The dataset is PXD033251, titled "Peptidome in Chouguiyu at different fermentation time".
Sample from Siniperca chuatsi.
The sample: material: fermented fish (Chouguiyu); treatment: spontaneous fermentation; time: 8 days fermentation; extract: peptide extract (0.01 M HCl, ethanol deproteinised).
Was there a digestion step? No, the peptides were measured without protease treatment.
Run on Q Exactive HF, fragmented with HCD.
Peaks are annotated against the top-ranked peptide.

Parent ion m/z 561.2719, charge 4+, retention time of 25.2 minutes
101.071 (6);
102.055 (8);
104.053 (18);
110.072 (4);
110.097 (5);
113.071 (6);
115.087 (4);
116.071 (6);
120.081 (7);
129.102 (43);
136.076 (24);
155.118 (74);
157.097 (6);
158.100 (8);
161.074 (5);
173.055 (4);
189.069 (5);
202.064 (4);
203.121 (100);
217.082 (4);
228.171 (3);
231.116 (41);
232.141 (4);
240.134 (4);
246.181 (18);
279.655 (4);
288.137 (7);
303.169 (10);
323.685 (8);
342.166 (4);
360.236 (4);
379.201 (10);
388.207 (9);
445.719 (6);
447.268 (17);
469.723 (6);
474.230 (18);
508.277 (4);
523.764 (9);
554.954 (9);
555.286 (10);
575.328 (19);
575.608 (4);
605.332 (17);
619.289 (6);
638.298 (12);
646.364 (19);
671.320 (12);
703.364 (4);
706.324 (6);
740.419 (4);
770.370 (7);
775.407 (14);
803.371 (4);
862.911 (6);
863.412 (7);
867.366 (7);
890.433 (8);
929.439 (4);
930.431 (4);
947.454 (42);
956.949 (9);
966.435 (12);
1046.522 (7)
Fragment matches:
imm(Q): 101.071
imm(E): 102.055
imm(M): 104.053
int(VG-28): 129.102
imm(Y): 136.076
int(VG): 157.097
int(GM-28): 161.074
int(GD): 173.055
int(GM): 189.069
a2: 203.121
b2: 231.116
y2: 232.141
y5-17(2+): 279.655
int(MVG): 288.137
y6(2+): 323.685
y3: 360.236
y7-18(2+): 379.201
y7(2+): 388.207
y8(2+): 445.719
y4: 447.268
y9(2+): 474.230
y10(2+): 523.764
y5: 575.328
y16(3+): 575.608
y17(3+): 619.289
y18(3+): 638.298
y6: 646.364
y19(3+): 671.320
y13(2+): 706.324
y14(2+): 770.370
y7: 775.407
y16(2+): 862.911
y16(2+) M+1: 863.412
y8: 890.433
y9-17: 930.431
y9: 947.454
y18(2+): 956.949
y10: 1046.522
Match: VMVGMGQKDSYVGDEAQSKRG 99%
Calculated mass: 2241.0518 Da
Precursor error: +3.0 ppm
Explained intensity: 69%
Bond coverage: 15 of 20
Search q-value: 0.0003